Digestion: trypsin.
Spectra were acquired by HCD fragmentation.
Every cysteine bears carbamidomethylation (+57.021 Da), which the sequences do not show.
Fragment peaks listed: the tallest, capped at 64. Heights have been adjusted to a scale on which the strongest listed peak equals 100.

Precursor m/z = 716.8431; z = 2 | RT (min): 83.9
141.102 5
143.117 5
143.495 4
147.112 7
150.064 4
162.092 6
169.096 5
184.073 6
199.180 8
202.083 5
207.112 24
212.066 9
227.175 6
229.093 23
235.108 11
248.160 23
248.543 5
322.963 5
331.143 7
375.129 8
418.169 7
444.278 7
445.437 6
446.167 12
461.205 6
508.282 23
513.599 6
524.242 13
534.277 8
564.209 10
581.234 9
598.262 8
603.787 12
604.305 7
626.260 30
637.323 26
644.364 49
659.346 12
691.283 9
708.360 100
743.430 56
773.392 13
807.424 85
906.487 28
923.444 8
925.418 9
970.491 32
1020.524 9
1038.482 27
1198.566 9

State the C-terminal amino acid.
The residue is lysine (K).

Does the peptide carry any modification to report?
Yes. What should be reported: oxidation on M9.

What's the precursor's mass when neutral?
M = (m/z − 1.00728) × 2 = 1431.672 Da.

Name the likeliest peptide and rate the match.
FSNNYVAEM[Oxidation]LTK
Match probability: 0.99

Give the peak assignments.
y1+ at 147.112; internal SN-H2O at 184.073; internal SN at 202.083; a2+ at 207.112; internal NN at 229.093; b2+ at 235.108; y2+ at 248.160; b3-H2O+ at 331.143; b4-NH3+ at 446.167; internal AEM[Oxidation]L at 461.205; y4+ at 508.282; a5+ at 598.262; b5+ at 626.260; y5+ at 637.323; y6-CH4SO+ at 644.364; y6+ at 708.360; y7-CH4SO+ at 743.430; y7+ at 807.424; b8+ at 925.418; y8+ at 970.491; y10+ at 1198.566

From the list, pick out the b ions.
b2, b5 and b8.

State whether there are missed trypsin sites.
Missed sites: 0.